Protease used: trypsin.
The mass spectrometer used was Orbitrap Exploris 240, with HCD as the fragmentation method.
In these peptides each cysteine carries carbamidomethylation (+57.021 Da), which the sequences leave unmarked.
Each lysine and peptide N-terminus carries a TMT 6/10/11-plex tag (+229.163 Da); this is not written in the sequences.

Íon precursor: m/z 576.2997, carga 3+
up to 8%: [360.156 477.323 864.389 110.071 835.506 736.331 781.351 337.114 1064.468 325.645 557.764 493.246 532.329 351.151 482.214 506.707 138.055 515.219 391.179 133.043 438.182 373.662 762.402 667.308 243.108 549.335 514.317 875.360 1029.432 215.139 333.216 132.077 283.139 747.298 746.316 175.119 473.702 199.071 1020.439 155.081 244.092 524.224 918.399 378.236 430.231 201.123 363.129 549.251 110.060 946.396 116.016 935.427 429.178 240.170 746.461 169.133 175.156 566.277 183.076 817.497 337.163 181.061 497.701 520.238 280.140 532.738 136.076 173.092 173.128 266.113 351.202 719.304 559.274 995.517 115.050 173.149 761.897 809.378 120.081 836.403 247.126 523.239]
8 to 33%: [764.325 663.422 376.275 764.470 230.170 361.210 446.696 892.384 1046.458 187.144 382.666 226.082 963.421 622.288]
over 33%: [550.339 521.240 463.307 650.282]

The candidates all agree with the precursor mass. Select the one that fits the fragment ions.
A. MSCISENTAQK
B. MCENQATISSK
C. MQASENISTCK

The answer is B, MCENQATISSK. A count of matched b and y ions gives 2 for A, 13 for B and 2 for C.

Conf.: almost certain, 99%
Fragment annotation: 376.275 y1+, 463.307 y2+, 550.339 y3+, 663.422 y4+, 764.470 y5+, 835.506 y6+, 361.210 b1+, 521.240 b2+, 650.282 b3+, 764.325 b4+, 892.384 b5+, 963.421 b6+, 1064.468 b7+, 532.329 y3-H2O+, 746.461 y5-H2O+, 817.497 y6-H2O+, 746.316 b4-H2O+, 747.298 b4-NH3+, 875.360 b5-NH3+, 946.396 b6-NH3+, 1046.458 b7-H2O+, 333.216 a1+, 493.246 a2+, 622.288 a3+, 736.331 a4+, 864.389 a5+, 935.427 a6+, 155.081 int AT-H2O, 173.092 int AT, 173.128 int IS-CO, 187.144 int TI-CO, 201.123 int IS, 215.139 int TI, 226.082 int EN-H2O, 243.108 int NQ, 244.092 int EN, 133.043 C(cam) immonium, 230.170 cleaved tag